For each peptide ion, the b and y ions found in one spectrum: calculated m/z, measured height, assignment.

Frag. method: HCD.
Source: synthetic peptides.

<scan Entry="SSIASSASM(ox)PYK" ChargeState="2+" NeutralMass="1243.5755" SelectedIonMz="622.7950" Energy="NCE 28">
<data>
<Peak mass_to_charge="886.40" rel="100" ann="y8"/>
<Peak mass_to_charge="957.43" rel="100" ann="y9"/>
<Peak mass_to_charge="799.37" rel="40" ann="y7"/>
<Peak mass_to_charge="407.23" rel="37" ann="y3"/>
<Peak mass_to_charge="288.16" rel="33" ann="b3"/>
<Peak mass_to_charge="712.33" rel="20" ann="y6"/>
<Peak mass_to_charge="641.30" rel="19" ann="y5"/>
<Peak mass_to_charge="359.19" rel="17" ann="b4"/>
<Peak mass_to_charge="175.07" rel="11" ann="b2"/>
<Peak mass_to_charge="1070.52" rel="8" ann="y10"/>
<Peak mass_to_charge="147.11" rel="7" ann="y1"/>
<Peak mass_to_charge="554.26" rel="6" ann="y4"/>
<Peak mass_to_charge="310.18" rel="3" ann="y2"/>
<Peak mass_to_charge="446.22" rel="3" ann="b5"/>
<Peak mass_to_charge="535.76" rel="2" ann="y10++"/>
<Peak mass_to_charge="479.22" rel="1" ann="y9++"/>
</data>
</scan>

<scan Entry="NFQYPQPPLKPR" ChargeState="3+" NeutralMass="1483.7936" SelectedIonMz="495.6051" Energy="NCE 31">
<data>
<Peak mass_to_charge="707.46" rel="100" ann="y6"/>
<Peak mass_to_charge="354.23" rel="56" ann="y6++"/>
<Peak mass_to_charge="466.79" rel="42" ann="y8++"/>
<Peak mass_to_charge="932.57" rel="35" ann="y8"/>
<Peak mass_to_charge="548.32" rel="32" ann="y9++"/>
<Peak mass_to_charge="610.40" rel="19" ann="y5"/>
<Peak mass_to_charge="390.18" rel="15" ann="b3"/>
<Peak mass_to_charge="262.12" rel="13" ann="b2"/>
<Peak mass_to_charge="835.51" rel="7" ann="y7"/>
<Peak mass_to_charge="272.17" rel="7" ann="y2"/>
<Peak mass_to_charge="305.71" rel="5" ann="y5++"/>
<Peak mass_to_charge="175.12" rel="4" ann="y1"/>
<Peak mass_to_charge="400.27" rel="3" ann="y3"/>
<Peak mass_to_charge="612.35" rel="3" ann="y10++"/>
<Peak mass_to_charge="513.35" rel="2" ann="y4"/>
<Peak mass_to_charge="418.26" rel="1" ann="y7++"/>
<Peak mass_to_charge="1095.63" rel="1" ann="y9"/>
</data>
</scan>

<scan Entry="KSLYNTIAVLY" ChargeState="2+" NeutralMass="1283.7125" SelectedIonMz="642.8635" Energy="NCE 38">
<data>
<Peak mass_to_charge="182.08" rel="100" ann="y1"/>
<Peak mass_to_charge="891.49" rel="45" ann="b8"/>
<Peak mass_to_charge="295.17" rel="36" ann="y2"/>
<Peak mass_to_charge="707.37" rel="32" ann="b6"/>
<Peak mass_to_charge="990.56" rel="28" ann="b9"/>
<Peak mass_to_charge="820.46" rel="19" ann="b7"/>
<Peak mass_to_charge="606.32" rel="9" ann="b5"/>
<Peak mass_to_charge="354.19" rel="8" ann="b6++"/>
<Peak mass_to_charge="216.13" rel="6" ann="b2"/>
</data>
</scan>

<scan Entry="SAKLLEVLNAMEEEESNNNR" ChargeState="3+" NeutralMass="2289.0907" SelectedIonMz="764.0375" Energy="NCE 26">
<data>
<Peak mass_to_charge="604.28" rel="100" ann="y5"/>
<Peak mass_to_charge="733.32" rel="90" ann="y6"/>
<Peak mass_to_charge="1120.45" rel="79" ann="y9"/>
<Peak mass_to_charge="991.41" rel="72" ann="y8"/>
<Peak mass_to_charge="862.36" rel="71" ann="y7"/>
<Peak mass_to_charge="520.31" rel="57" ann="b10++"/>
<Peak mass_to_charge="741.45" rel="54" ann="b7"/>
<Peak mass_to_charge="1039.61" rel="50" ann="b10"/>
<Peak mass_to_charge="854.53" rel="41" ann="b8"/>
<Peak mass_to_charge="484.79" rel="35" ann="b9++"/>
<Peak mass_to_charge="517.25" rel="32" ann="y4"/>
<Peak mass_to_charge="1251.49" rel="32" ann="y10"/>
<Peak mass_to_charge="642.38" rel="29" ann="b6"/>
<Peak mass_to_charge="513.34" rel="25" ann="b5"/>
<Peak mass_to_charge="403.20" rel="20" ann="y3"/>
<Peak mass_to_charge="289.16" rel="19" ann="y2"/>
<Peak mass_to_charge="1170.66" rel="18" ann="b11"/>
<Peak mass_to_charge="968.58" rel="17" ann="b9"/>
<Peak mass_to_charge="400.26" rel="15" ann="b4"/>
<Peak mass_to_charge="1299.70" rel="12" ann="b12"/>
<Peak mass_to_charge="175.12" rel="12" ann="y1"/>
<Peak mass_to_charge="626.25" rel="9" ann="y10++"/>
<Peak mass_to_charge="650.35" rel="9" ann="b12++"/>
<Peak mass_to_charge="1436.57" rel="9" ann="y12"/>
<Peak mass_to_charge="1322.53" rel="8" ann="y11"/>
<Peak mass_to_charge="714.87" rel="7" ann="b13++"/>
<Peak mass_to_charge="779.40" rel="7" ann="b14++"/>
<Peak mass_to_charge="560.73" rel="6" ann="y9++"/>
<Peak mass_to_charge="287.17" rel="6" ann="b3"/>
<Peak mass_to_charge="427.77" rel="6" ann="b8++"/>
<Peak mass_to_charge="371.23" rel="6" ann="b7++"/>
<Peak mass_to_charge="1428.74" rel="5" ann="b13"/>
<Peak mass_to_charge="159.08" rel="5" ann="b2"/>
</data>
</scan>

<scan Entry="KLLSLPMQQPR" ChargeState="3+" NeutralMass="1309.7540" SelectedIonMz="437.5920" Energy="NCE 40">
<data>
<Peak mass_to_charge="528.29" rel="100" ann="y4"/>
<Peak mass_to_charge="175.12" rel="86" ann="y1"/>
<Peak mass_to_charge="555.39" rel="74" ann="b5"/>
<Peak mass_to_charge="659.33" rel="69" ann="y5"/>
<Peak mass_to_charge="272.17" rel="51" ann="y2"/>
<Peak mass_to_charge="400.23" rel="33" ann="y3"/>
<Peak mass_to_charge="756.38" rel="33" ann="y6"/>
<Peak mass_to_charge="442.30" rel="25" ann="b4"/>
<Peak mass_to_charge="355.27" rel="16" ann="b3"/>
<Peak mass_to_charge="378.69" rel="12" ann="y6++"/>
<Peak mass_to_charge="242.19" rel="12" ann="b2"/>
<Peak mass_to_charge="652.44" rel="4" ann="b6"/>
<Peak mass_to_charge="535.29" rel="2" ann="y9++"/>
<Peak mass_to_charge="136.59" rel="2" ann="y2++"/>
</data>
</scan>

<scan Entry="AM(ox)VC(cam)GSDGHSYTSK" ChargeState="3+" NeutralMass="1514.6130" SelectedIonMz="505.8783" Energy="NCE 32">
<data>
<Peak mass_to_charge="599.74" rel="100" ann="y11++"/>
<Peak mass_to_charge="649.28" rel="57" ann="y12++"/>
<Peak mass_to_charge="219.08" rel="52" ann="b2"/>
<Peak mass_to_charge="519.73" rel="36" ann="y10++"/>
<Peak mass_to_charge="591.22" rel="35" ann="b11++"/>
<Peak mass_to_charge="1038.45" rel="35" ann="y10"/>
<Peak mass_to_charge="585.29" rel="35" ann="y5"/>
<Peak mass_to_charge="147.11" rel="27" ann="y1"/>
<Peak mass_to_charge="234.14" rel="20" ann="y2"/>
<Peak mass_to_charge="390.19" rel="19" ann="y7++"/>
<Peak mass_to_charge="779.37" rel="18" ann="y7"/>
<Peak mass_to_charge="335.19" rel="14" ann="y3"/>
<Peak mass_to_charge="318.15" rel="13" ann="b3"/>
<Peak mass_to_charge="491.22" rel="11" ann="y9++"/>
<Peak mass_to_charge="981.43" rel="10" ann="y9"/>
<Peak mass_to_charge="1198.48" rel="10" ann="y11"/>
<Peak mass_to_charge="894.40" rel="9" ann="y8"/>
<Peak mass_to_charge="498.26" rel="8" ann="y4"/>
<Peak mass_to_charge="447.70" rel="7" ann="y8++"/>
<Peak mass_to_charge="722.35" rel="7" ann="y6"/>
<Peak mass_to_charge="361.68" rel="6" ann="y6++"/>
</data>
</scan>

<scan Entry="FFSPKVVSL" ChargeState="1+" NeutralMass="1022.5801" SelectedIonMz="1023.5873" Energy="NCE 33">
<data>
<Peak mass_to_charge="706.39" rel="100" ann="b6"/>
<Peak mass_to_charge="642.42" rel="55" ann="y6"/>
<Peak mass_to_charge="805.46" rel="48" ann="b7"/>
<Peak mass_to_charge="295.14" rel="25" ann="b2"/>
<Peak mass_to_charge="382.18" rel="20" ann="b3"/>
<Peak mass_to_charge="607.32" rel="20" ann="b5"/>
<Peak mass_to_charge="892.49" rel="12" ann="b8"/>
<Peak mass_to_charge="545.37" rel="6" ann="y5"/>
</data>
</scan>

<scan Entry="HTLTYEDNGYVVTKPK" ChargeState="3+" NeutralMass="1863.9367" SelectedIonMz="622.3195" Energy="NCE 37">
<data>
<Peak mass_to_charge="244.17" rel="100" ann="y2"/>
<Peak mass_to_charge="572.38" rel="77" ann="y5"/>
<Peak mass_to_charge="671.45" rel="59" ann="y6"/>
<Peak mass_to_charge="473.31" rel="43" ann="y4"/>
<Peak mass_to_charge="239.11" rel="42" ann="b2"/>
<Peak mass_to_charge="1031.44" rel="31" ann="b9"/>
<Peak mass_to_charge="860.38" rel="27" ann="b7"/>
<Peak mass_to_charge="453.25" rel="26" ann="b4"/>
<Peak mass_to_charge="372.26" rel="23" ann="y3"/>
<Peak mass_to_charge="616.31" rel="21" ann="b5"/>
<Peak mass_to_charge="745.35" rel="20" ann="b6"/>
<Peak mass_to_charge="516.23" rel="18" ann="b9++"/>
<Peak mass_to_charge="352.20" rel="11" ann="b3"/>
<Peak mass_to_charge="891.53" rel="8" ann="y8"/>
<Peak mass_to_charge="147.11" rel="8" ann="y1"/>
<Peak mass_to_charge="834.51" rel="8" ann="y7"/>
<Peak mass_to_charge="1194.51" rel="7" ann="b10"/>
<Peak mass_to_charge="336.23" rel="3" ann="y6++"/>
<Peak mass_to_charge="974.42" rel="3" ann="b8"/>
<Peak mass_to_charge="286.69" rel="2" ann="y5++"/>
<Peak mass_to_charge="1120.60" rel="2" ann="y10"/>
<Peak mass_to_charge="1005.57" rel="2" ann="y9"/>
<Peak mass_to_charge="373.18" rel="2" ann="b6++"/>
<Peak mass_to_charge="1293.57" rel="2" ann="b11"/>
<Peak mass_to_charge="417.76" rel="1" ann="y7++"/>
<Peak mass_to_charge="446.27" rel="1" ann="y8++"/>
<Peak mass_to_charge="1249.64" rel="1" ann="y11"/>
<Peak mass_to_charge="430.69" rel="1" ann="b7++"/>
<Peak mass_to_charge="757.38" rel="1" ann="y13++"/>
<Peak mass_to_charge="503.29" rel="1" ann="y9++"/>
<Peak mass_to_charge="487.71" rel="1" ann="b8++"/>
<Peak mass_to_charge="706.86" rel="1" ann="y12++"/>
</data>
</scan>